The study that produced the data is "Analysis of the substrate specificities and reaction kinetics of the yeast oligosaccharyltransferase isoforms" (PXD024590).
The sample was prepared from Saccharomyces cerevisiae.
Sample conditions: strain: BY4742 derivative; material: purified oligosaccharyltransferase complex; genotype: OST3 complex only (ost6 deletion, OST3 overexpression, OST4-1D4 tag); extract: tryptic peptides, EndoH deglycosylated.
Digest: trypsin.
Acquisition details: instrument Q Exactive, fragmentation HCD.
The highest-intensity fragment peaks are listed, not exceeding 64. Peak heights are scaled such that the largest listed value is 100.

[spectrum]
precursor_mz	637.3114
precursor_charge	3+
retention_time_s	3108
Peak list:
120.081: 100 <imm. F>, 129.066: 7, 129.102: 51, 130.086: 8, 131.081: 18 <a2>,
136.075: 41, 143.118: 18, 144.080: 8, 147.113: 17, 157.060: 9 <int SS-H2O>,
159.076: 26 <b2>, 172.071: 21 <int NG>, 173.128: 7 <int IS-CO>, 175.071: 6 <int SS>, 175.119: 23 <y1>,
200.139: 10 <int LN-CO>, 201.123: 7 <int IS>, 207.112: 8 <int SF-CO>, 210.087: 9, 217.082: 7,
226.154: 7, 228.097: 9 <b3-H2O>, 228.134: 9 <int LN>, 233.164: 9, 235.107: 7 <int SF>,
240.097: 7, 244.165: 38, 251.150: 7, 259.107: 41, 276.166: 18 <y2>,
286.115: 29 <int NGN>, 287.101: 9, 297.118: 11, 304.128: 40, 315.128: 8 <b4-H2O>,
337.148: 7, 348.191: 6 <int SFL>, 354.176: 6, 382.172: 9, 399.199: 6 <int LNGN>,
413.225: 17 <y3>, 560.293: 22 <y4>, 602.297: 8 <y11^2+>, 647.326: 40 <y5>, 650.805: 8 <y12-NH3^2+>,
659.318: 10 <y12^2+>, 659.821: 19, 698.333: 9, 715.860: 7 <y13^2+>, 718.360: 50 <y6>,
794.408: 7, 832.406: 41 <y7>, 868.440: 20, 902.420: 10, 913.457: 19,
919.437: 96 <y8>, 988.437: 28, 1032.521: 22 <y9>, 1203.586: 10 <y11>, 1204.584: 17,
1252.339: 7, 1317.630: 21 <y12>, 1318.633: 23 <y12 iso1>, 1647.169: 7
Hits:
1) ASSSFLNGNISNASFHTR 99%
Modified residues: none | Chemical formula: C81H124N26O28 | Precursor error: +2.4 ppm | Intensity explained: 59% | Cleavages seen: 13 of 17 | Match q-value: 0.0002 | From protein: Suppressor of lethality of KEX2 GAS1 double null mutant protein 1 (SKG1, P36169) | Protein positions: 237-254 | Neutral mass: 1908.912 Da | Residues the ladder does not order: A1-S2, S3-F5, G8-N9